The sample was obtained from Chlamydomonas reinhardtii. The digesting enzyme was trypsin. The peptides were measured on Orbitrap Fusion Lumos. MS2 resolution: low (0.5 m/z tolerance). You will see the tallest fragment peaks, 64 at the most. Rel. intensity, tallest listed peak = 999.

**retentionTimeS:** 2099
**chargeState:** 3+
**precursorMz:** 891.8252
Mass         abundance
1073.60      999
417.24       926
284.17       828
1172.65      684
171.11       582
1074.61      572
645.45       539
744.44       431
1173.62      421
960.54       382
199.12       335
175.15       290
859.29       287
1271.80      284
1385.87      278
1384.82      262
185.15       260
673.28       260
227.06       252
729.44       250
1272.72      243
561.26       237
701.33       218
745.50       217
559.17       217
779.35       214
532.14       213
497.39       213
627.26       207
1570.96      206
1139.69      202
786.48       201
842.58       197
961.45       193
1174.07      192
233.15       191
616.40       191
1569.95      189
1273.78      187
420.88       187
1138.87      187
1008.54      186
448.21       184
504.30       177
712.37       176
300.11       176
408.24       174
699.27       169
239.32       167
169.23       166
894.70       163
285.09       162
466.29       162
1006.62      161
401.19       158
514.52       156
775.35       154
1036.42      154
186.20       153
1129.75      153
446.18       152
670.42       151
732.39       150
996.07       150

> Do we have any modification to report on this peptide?
No, none.

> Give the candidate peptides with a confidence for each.
VALINYGPEFGKLVVITDVIDQNR (0.99)

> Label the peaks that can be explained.
y9 = 1073.60; y3 = 417.24; b3 = 284.17; y10 = 1172.65; b2 = 171.11; y9+i = 1074.61; y5 or b12²⁺ = 645.45; y6 = 744.44; y10+i = 1173.62; y8 = 960.54; b4²⁺ = 199.12; y1 = 175.15; y11 = 1271.80; y12 = 1384.82; y11+i = 1272.72; y6+i = 745.50; y4 = 532.14; y14+i = 1570.96; y8+i = 961.45; y14 = 1569.95

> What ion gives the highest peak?
That peak, m/z 1073.60, is y9: the last 9 residues (ITDVIDQNR), charge 1+.

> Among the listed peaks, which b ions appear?
b2, b3 and b4.

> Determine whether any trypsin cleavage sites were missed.
1, namely after K12.